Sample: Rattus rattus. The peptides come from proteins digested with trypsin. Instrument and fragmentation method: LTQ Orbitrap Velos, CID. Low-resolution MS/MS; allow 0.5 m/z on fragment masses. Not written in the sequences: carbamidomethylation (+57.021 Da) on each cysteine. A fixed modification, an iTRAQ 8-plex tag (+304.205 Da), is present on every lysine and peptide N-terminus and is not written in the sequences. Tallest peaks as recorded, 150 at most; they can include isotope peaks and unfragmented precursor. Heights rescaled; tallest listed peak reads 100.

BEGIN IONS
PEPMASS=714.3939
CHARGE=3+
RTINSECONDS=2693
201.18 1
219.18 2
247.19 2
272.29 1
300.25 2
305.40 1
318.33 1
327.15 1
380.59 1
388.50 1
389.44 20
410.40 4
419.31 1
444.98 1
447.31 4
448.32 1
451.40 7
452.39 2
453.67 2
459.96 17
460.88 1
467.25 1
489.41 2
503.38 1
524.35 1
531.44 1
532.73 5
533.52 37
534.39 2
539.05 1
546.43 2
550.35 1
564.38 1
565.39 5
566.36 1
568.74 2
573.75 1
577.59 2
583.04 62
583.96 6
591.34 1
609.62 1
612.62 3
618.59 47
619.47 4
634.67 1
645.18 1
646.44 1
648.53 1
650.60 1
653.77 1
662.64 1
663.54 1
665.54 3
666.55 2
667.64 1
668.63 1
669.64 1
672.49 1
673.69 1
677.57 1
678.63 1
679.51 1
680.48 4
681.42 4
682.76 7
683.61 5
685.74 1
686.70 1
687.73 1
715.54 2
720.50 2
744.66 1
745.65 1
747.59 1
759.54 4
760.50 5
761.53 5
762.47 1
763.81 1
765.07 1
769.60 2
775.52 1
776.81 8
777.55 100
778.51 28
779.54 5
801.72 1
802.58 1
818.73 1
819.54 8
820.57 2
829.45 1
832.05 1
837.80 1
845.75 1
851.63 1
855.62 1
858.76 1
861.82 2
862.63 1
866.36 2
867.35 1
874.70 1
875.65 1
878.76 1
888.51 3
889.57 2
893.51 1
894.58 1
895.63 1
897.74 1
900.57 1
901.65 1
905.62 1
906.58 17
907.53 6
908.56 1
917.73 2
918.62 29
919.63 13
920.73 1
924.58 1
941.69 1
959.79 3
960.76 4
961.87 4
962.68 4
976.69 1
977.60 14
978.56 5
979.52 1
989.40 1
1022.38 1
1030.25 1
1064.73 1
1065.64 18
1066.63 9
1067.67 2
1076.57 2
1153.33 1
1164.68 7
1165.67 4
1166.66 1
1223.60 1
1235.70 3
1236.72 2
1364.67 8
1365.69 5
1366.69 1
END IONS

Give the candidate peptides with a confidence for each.
TGQEVVFVAEPDNK
Estimated confidence: 99%

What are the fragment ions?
{"451.40": "y1+", "565.39": "y2+", "680.48": "y3+", "777.55": "y4+", "389.44": "y4++", "906.58": "y5+", "977.60": "y6+", "489.41": "y6++", "1076.57": "y7+", "612.62": "y8++", "720.50": "b4+", "819.54": "b5+", "918.62": "b6+", "459.96": "b6++", "1065.64": "b7+", "533.52": "b7++", "1164.68": "b8+", "583.04": "b8++", "1235.70": "b9+", "618.59": "b9++", "1364.67": "b10+", "759.54": "y4-H2O+", "760.50": "y4-NH3+", "888.51": "y5-H2O+", "452.39": "y1+ isotope", "566.36": "y2+ isotope", "778.51": "y4+ isotope", "820.57": "b5+ isotope", "889.57": "y5-H2O+ isotope", "907.53": "y5+ isotope", "919.63": "b6+ isotope", "978.56": "y6+ isotope", "1066.63": "b7+ isotope", "1165.67": "b8+ isotope", "1236.72": "b9+ isotope", "1365.69": "b10+ isotope"}